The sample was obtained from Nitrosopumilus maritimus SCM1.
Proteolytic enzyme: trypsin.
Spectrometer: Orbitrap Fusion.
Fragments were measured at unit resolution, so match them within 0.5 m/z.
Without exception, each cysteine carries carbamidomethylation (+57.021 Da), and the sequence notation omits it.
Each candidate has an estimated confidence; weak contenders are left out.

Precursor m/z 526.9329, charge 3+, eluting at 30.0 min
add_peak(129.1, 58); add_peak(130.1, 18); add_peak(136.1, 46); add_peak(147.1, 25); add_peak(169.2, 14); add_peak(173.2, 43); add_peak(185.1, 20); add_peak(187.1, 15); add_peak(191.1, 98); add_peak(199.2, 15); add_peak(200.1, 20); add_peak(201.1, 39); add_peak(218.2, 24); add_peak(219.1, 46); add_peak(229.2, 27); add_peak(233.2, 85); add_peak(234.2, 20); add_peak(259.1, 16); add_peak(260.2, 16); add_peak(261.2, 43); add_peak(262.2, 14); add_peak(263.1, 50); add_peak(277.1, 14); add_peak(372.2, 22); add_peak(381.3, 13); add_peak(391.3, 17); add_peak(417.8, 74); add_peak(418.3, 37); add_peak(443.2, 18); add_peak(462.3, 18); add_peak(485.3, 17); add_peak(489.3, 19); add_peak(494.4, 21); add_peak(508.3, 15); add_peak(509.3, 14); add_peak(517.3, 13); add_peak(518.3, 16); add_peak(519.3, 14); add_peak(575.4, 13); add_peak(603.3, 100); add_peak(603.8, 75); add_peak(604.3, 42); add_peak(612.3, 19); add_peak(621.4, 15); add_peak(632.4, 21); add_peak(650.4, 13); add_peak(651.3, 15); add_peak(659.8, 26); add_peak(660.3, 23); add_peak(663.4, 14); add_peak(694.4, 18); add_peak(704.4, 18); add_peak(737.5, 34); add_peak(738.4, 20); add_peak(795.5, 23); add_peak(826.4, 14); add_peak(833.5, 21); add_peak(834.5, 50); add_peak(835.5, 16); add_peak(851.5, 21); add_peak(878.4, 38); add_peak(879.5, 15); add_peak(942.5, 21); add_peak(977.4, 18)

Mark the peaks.
603.3: y10 2+ | 191.1: y3 2+ | 233.2: a2 | 129.1: y1-H2O | 136.1: imm. Y | 261.2: b2 | 878.4: y7 | 659.8: y11 2+ | 147.1: y1 | 218.2: y2 | 200.1: y2-H2O | 489.3: y8 2+ or y12 3+ | 612.3: y5 | 977.4: y8 | 879.5: y7 M+1 | 381.3: y3

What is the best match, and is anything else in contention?
LFIPMVHEACYAK (confidence 99%)

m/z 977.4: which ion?
The peak at m/z 977.4 is y8: the last 8 residues (VHEACYAK), charge 1+.

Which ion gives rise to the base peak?
m/z 603.3 is labelled y10 2+, which refers to the last 10 residues (PMVHEACYAK), charge 2+.